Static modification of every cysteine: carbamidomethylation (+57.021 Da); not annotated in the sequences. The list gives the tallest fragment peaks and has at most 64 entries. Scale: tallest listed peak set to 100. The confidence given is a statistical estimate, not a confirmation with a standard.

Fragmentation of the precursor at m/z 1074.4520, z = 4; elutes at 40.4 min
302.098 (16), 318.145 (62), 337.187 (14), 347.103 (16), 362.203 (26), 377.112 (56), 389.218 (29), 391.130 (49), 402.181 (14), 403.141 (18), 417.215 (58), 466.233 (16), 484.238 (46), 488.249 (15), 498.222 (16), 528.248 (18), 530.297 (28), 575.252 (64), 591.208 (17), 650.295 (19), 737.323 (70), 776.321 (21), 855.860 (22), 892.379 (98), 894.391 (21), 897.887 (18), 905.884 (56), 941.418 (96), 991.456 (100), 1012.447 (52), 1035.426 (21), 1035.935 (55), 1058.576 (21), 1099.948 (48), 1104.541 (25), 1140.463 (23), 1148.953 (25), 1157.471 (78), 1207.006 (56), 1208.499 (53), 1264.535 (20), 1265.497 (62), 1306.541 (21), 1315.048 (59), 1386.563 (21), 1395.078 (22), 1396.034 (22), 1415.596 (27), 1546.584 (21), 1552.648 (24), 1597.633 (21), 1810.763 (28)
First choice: ALTCEPGYVLTDGECTDVDECVTGTHNCQAGFSCQNTK
Est. probability: 0.99
Runners-up: nothing close
Theoretical neutral mass: 4293.7654 Da
Backbone bonds with an ion: 19 of 37
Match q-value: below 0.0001
Protein's organism: Mus musculus
Observed mass: 4293.779 Da
Residues the ladder does not order: A1-E5, G7-Y8, T11-E14, C21-V22, T23-T25, H26-Q29, G31-F32, C34-Q35, N36-K38
Fragment ions:
y_3 362.203
y_5 650.295
y_6 737.323
y_8 941.418
y_9 1012.447
y_13(2+) 776.321
y_16 1810.763
y_16(2+) 905.884
y_18(2+) 1035.426
y_19(2+) 1099.948
y_20(2+) 1157.471
y_21(2+) 1207.006
y_22(2+) 1264.535
y_23(2+) 1315.048
y_24(2+) 1395.078
y_32(3+) 1208.499
b_5 575.252
b_8 892.379
b_9 991.456
b_10 1104.541
y_9-NH3(2+) 498.222
y_20-NH3(2+) 1148.953
y_23-NH3(2+) 1306.541
y_24-NH3(2+) 1386.563
internal DGE 302.098
internal PGY 318.145
internal GEC 347.103
internal CTD 377.112
internal TCE 391.130
internal NCQ 403.141
internal PGYV 417.215
internal PGYVL 530.297

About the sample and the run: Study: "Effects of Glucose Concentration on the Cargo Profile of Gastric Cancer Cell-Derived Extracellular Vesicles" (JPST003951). The material is from Mus musculus. Sample conditions: strain: GAN-KP gastric cancer cells; material: extracellular vesicles from conditioned medium. Protease used: trypsin. Measurements were performed with Q Exactive as the instrument.